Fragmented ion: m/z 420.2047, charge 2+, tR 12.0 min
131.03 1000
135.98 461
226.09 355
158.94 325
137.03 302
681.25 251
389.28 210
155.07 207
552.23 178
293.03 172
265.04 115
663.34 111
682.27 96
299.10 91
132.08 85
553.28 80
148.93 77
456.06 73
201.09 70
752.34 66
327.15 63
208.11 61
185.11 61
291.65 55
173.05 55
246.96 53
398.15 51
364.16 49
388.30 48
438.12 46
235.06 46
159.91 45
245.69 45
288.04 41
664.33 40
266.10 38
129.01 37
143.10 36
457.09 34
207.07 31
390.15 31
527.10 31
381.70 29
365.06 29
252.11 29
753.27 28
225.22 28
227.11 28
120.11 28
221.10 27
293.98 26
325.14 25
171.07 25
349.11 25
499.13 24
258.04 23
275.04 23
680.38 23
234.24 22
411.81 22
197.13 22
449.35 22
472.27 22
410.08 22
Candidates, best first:
- SAEYYAK[+8.0142] (confidence 99%)
Cleavages seen: 6 of 6
Fragment matches:
a2 131.03
Imm-Y 135.98
y1 155.07
b2 158.94
y2-H2O 208.11
y2 226.09
b3 288.04
y3 389.28
y3 isotope 390.15
y4 552.23
y4 isotope 553.28
y5-H2O 663.34
y5 681.25
y5 isotope 682.27
y6 752.34
y6 isotope 753.27

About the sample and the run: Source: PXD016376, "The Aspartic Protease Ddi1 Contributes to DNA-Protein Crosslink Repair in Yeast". The sample was sourced from Saccharomyces cerevisiae. Chromatin pellets in 8 M urea, reduced/alkylated, Benzonase plus LysC then trypsin digestion, C18 desalting; 50 cm C18 nano-LC (nLC1000) on Orbitrap Fusion, HCD/EThcD fragmentation, ion-trap MS/MS, SILAC quantification. Digest: trypsin. These are HCD spectra acquired on Orbitrap Fusion. Low-resolution MS/MS; allow 0.5 m/z on fragment masses.